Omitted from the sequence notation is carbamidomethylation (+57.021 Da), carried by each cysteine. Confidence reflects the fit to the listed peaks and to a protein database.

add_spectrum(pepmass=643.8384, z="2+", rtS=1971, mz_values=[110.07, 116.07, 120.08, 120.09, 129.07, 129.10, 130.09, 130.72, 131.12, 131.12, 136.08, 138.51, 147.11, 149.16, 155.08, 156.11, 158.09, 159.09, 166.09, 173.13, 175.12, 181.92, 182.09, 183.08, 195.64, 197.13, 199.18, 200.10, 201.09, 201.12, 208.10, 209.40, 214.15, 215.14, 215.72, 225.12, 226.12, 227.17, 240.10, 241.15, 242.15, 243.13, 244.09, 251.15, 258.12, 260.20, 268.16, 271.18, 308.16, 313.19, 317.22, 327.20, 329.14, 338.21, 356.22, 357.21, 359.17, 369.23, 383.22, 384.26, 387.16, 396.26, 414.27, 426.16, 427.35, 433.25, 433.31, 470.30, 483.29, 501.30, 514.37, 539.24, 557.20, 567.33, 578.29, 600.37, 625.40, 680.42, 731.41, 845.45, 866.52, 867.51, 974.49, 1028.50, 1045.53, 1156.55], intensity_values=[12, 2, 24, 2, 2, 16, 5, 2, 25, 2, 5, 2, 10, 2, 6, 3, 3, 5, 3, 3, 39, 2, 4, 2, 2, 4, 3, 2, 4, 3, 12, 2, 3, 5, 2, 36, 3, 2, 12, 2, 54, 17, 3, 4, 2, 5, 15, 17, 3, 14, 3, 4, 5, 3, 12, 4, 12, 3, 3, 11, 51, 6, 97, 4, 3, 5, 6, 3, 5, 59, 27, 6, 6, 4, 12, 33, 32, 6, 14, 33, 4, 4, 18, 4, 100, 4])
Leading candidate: IQAENMVSPGLK
Match probability: 0.99
Competing matches: none close
Mods: none
Precursor error: -6.0 ppm
Neutral mass: 1285.662 Da
Residues whose order the peaks leave open: I1-Q2
Matched peaks:
y1-H2O 129.10
y1-NH3 130.09
y1 147.11
int(PG) 155.08
int(AE-H2O) 183.08
int(QA) 200.10
int(AE) 201.09
a2 214.15
b2-NH3 225.12
b2 242.15
int(EN) 244.09
y2 260.20
int(PGL) 268.16
b3 313.19
y3 317.22
int(QAE) 329.14
y4-H2O 396.26
y4 414.27
y5-H2O 483.29
y5 501.30
b5-NH3 539.24
y11-H2O++ 578.29
y6 600.37
y7 731.41
y8 845.45
y9 974.49
y10-NH3 1028.50
y10 1045.53

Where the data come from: The sample derives from Homo sapiens. Fragmentation technique: HCD.